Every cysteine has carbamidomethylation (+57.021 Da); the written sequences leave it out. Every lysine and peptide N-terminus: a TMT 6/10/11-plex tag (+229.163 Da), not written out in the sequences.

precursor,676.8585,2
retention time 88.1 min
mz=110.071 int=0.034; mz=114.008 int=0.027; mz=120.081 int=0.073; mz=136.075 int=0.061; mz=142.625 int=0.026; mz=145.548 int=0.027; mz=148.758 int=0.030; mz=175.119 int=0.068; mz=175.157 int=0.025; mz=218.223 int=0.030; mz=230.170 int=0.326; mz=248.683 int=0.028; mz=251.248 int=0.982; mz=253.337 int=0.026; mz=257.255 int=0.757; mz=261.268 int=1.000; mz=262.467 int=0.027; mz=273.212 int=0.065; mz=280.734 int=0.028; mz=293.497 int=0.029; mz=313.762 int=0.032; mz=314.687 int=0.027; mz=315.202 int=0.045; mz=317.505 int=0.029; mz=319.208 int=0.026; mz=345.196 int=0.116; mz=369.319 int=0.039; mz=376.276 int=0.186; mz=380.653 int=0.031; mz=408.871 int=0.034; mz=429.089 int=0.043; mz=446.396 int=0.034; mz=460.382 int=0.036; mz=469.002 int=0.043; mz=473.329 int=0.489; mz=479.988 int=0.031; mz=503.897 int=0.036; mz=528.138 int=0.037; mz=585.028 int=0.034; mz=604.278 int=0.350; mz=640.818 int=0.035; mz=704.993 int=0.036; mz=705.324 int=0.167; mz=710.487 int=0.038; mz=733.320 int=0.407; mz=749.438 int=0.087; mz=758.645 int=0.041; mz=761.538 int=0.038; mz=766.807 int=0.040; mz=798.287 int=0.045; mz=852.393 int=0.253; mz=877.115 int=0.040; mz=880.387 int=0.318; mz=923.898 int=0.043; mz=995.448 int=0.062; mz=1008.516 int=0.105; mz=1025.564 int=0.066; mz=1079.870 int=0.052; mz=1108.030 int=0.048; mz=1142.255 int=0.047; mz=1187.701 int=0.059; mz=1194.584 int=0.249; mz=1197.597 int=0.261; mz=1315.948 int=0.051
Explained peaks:
376.28  y(1) +K
473.33  y(2) +P
749.44  y(4) +EF
1008.52  y(7) +GSD
345.20  b(1) +D
604.28  b(4) +GSD
733.32  b(5) +E
880.39  b(6) +F
705.32  a(5)
852.39  a(6)
120.08  imm(F)
230.17  cleaved tag
Candidates, best first:
#1 DGSDEFPK, fairly confident, 95%
Elemental formula: C54[13C]8H95N11[15N]2O20
Error: -0.1 ppm
Bond coverage: 5 of 7
Protein's organism: Mytilus galloprovincialis

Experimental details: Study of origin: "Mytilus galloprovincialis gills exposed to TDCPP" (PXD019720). The sample was taken from Mytilus galloprovincialis. Recorded for this sample: run type: fraction series; material: gills; mixed conditions: control, solvent control (acetone) and TDCPP 10 µg/L at 7 and 28 days; extract: high pH reversed-phase peptide fraction; fraction: fraction 1. Protease: trypsin. These spectra were measured on LTQ Orbitrap Elite.